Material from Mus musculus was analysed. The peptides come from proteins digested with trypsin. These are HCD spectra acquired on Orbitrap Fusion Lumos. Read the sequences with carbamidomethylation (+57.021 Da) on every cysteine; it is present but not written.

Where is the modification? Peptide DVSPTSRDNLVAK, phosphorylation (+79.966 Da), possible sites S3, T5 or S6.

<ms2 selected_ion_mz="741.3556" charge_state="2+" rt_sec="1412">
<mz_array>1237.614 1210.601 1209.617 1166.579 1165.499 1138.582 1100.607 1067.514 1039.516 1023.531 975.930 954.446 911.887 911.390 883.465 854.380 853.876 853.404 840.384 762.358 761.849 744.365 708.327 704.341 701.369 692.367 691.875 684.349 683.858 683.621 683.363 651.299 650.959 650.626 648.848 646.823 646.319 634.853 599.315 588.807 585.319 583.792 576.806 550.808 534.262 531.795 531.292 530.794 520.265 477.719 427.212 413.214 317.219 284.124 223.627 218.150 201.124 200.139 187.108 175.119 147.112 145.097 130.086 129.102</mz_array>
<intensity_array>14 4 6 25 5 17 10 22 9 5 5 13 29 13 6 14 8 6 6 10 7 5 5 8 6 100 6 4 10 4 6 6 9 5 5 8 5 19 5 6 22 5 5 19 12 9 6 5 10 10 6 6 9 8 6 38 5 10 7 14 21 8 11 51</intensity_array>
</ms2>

The assignment to S3 agrees with y10(2+) at 550.808 and y10 at 1100.607, while the assignment to T5 does not. The site that agrees with y10(2+) at 550.808 and y10 at 1100.607 is S3 and not S6. The modified residue is S3: DVS(+79.97)PTSRDNLVAK.

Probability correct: 0.99
What each peak is: 129.102 is y1-18; 130.086 is y1-17; 147.112 is y1; 187.108 is a2; 200.139 is y2-18; 201.124 is y2-17; 218.150 is y2; 284.124 is b3-98; 317.219 is y3; 477.719 is b9-98(2+); 534.262 is b10-98(2+); 550.808 is y10(2+); 583.792 is b11-98(2+); 585.319 is y11-98(2+); 634.853 is y12-98(2+); 692.367 is p-98(2+); 840.384 is b8-98; 1067.514 is b10-98; 1100.607 is y10; 1165.499 is b10; 1166.579 is b11-98; 1237.614 is b12-98